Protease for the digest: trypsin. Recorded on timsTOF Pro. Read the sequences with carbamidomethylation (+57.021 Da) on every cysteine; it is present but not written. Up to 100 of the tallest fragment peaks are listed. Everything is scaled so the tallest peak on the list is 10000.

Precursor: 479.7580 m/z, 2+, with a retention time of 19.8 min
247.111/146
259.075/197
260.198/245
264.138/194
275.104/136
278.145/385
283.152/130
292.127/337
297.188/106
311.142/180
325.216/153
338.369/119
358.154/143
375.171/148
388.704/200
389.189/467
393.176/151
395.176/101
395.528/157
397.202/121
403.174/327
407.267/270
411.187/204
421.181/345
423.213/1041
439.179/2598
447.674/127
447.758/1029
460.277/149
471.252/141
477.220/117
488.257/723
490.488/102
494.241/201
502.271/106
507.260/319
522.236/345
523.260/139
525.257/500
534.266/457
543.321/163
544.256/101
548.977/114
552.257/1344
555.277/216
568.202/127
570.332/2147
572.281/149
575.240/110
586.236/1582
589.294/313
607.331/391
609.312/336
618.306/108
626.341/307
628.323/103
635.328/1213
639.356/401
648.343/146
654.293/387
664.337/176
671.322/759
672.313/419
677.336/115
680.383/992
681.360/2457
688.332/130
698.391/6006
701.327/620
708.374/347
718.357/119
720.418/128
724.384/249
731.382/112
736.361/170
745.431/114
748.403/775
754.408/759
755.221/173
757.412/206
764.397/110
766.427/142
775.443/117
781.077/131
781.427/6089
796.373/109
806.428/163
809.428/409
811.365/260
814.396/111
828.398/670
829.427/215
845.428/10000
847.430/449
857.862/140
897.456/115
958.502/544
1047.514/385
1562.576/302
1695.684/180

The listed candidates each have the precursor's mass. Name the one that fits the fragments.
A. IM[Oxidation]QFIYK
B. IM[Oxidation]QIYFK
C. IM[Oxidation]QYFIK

The answer is IM[Oxidation]QYFIK, option C. b and y ions matched in the spectrum: 5 for A, 6 for B and 8 for C.

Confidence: 99%
Explained peaks: y6 845.428, y6-CH4SO 781.427, y5 698.391, y5-NH3 681.360, y4 570.332, int M[Oxidation]QYF 586.236, b4 552.257, y6++ 423.213, parent-CH4SO++ 447.758, b6-CH4SO 748.403, b4-CH4SO 488.257, y6-NH3 828.398, b3 389.189, y3 407.267, y2 260.198, int YF 311.142